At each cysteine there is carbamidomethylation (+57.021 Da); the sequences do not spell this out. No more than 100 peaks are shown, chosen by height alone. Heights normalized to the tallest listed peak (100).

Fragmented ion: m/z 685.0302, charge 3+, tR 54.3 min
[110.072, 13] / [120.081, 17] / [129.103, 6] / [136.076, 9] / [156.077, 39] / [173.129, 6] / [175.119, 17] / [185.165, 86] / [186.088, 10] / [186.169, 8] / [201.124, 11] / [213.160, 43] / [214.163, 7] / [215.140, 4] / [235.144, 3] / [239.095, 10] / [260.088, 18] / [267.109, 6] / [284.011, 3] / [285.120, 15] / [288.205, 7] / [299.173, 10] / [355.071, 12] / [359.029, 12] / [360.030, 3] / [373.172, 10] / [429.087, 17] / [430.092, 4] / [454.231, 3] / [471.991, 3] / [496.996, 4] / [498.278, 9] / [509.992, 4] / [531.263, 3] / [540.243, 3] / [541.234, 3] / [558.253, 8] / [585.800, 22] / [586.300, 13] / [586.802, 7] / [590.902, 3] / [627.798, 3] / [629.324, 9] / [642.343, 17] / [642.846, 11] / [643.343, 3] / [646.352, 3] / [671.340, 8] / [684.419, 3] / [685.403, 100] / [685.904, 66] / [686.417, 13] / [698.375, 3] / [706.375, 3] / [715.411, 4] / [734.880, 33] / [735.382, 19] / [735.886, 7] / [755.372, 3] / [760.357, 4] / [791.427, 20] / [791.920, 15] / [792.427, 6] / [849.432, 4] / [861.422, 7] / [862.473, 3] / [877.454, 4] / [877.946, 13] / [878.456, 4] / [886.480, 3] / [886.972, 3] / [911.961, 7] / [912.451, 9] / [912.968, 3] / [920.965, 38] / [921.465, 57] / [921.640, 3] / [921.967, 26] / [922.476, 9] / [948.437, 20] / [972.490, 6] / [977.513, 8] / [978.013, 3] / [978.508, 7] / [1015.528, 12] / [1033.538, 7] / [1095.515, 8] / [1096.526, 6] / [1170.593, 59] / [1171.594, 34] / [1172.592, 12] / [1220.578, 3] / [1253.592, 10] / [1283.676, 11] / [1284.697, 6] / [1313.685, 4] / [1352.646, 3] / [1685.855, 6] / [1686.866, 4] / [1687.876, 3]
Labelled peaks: y1 +H at 156.08 | y2 +E at 285.12 | y4 +FV at 531.26 | y8 at 972.49 | y10 +PT at 1170.59 | y10 2+ at 585.80 | y11 +L at 1283.68 | y12 2+ +Q at 706.38 | y13 2+ +G at 734.88 | y14 2+ +L at 791.43 | y16 2+ +GD at 877.45 | y17 2+ +S at 920.97 | y18 2+ +L at 977.51 | b2 +VL at 213.16 | b7 at 642.34 | y2-H2O at 267.11 | y17-H2O 2+ at 911.96 | y17-NH3 2+ at 912.45 | b5-H2O at 454.23 | a2 at 185.17 | int LS-CO at 173.13 | int GQ at 186.09 | int LS at 201.12 | int SGD at 260.09 | int LGQ at 299.17 | int LSGD at 373.17 | Imm-H at 110.07 | Imm-F at 120.08 | a2 isotope at 186.17 | b2 isotope at 214.16 | y10 2+ isotope at 586.30 | y10 2+ 2nd isotope at 586.80 | b7 isotope at 643.34 | y13 2+ isotope at 735.38 | y13 2+ 2nd isotope at 735.89 | y17 2+ isotope at 921.47 | y17 2+ 2nd isotope at 921.97 | y17 2+ 3rd isotope at 922.48 | y18 2+ isotope at 978.01 | y10 isotope at 1171.59 | y10 2nd isotope at 1172.59
Proposed peptide: VLSGDLGQLPTGIRDFVEH
Match confidence: high, 99%
Mods: none
Chemical formula: C91H145N25O29
Calculated monoisotopic mass: 2052.0640 Da
Precursor mass error: +2.3 ppm
Bonds covered: 12 of 18
Protein match: Phosphoenolpyruvate carboxykinase [GTP], mitochondrial (PCK2, Q16822)
Neutral mass: 2052.069 Da

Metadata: Taxonomy: Homo sapiens. Note that fragmentation was by HCD.